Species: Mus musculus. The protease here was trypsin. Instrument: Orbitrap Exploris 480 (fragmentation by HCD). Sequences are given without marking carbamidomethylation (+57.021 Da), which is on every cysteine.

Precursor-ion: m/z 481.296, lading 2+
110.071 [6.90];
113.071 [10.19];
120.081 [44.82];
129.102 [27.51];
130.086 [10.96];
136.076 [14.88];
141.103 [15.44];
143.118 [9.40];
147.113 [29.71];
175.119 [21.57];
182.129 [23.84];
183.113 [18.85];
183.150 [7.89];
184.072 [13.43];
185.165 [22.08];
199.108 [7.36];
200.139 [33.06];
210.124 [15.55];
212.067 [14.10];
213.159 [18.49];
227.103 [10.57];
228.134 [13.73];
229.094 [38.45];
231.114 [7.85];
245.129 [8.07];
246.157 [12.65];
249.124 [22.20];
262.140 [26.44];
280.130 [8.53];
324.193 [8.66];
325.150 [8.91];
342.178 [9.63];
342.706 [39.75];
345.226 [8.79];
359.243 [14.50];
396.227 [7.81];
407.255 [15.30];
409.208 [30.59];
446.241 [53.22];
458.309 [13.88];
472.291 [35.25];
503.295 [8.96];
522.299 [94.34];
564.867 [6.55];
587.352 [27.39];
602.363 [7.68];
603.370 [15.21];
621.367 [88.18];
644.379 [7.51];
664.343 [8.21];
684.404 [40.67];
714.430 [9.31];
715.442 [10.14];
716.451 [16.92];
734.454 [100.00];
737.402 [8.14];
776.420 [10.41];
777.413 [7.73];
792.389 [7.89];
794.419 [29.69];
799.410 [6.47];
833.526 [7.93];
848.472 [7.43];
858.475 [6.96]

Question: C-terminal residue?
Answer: Arginine, symbol R.

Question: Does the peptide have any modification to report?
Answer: The answer is no.

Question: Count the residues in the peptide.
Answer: It contains 8 residues.

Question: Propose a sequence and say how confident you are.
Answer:
1) QVLVYLAR (very strong, 99%)

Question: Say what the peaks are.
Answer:
175.119 y1
246.157 y2
359.243 y3
522.299 y4
621.367 y5
734.454 y6
833.526 y7
228.134 b2
210.124 b2-H2O
324.193 b3-NH3
200.139 a2
472.291 precursor-H2O 2+
136.076 immonium Y

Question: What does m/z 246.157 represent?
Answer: At m/z 246.157 the ion is y2, which denotes the last 2 residues (AR), charge 1+.

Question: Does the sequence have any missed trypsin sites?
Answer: None present.